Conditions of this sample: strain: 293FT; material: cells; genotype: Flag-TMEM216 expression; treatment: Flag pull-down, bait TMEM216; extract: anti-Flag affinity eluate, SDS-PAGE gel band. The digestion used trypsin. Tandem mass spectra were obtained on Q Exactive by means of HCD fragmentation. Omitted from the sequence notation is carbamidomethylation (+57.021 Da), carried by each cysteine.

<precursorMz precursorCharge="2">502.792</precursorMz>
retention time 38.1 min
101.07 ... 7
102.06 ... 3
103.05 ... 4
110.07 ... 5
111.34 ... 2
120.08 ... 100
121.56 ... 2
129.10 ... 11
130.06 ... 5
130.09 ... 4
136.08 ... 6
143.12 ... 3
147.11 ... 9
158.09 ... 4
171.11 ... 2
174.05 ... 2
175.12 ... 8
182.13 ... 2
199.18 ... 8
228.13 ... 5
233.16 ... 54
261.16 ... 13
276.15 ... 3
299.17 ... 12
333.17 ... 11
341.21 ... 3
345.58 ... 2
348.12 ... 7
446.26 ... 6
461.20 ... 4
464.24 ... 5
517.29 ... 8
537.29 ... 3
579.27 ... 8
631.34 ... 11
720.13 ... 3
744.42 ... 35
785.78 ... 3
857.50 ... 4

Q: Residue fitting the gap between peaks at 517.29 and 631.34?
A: Here the gap is 114.05, a match for asparagine (N) with its residue mass of 114.04.

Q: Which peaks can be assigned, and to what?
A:
imm E	102.06
imm F	120.08
y1-H2O	129.10
y1-NH3	130.09
int LG-CO	143.12
y1	147.11
int LG	171.11
int LN	228.13
a2	233.16
b2	261.16
y2	276.15
int LNA	299.17
y3	333.17
int ILN	341.21
y4	446.26
y5	517.29
y6	631.34
y7	744.42
y8	857.50

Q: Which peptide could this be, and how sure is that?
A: {"FILNALGEK": "near certain"}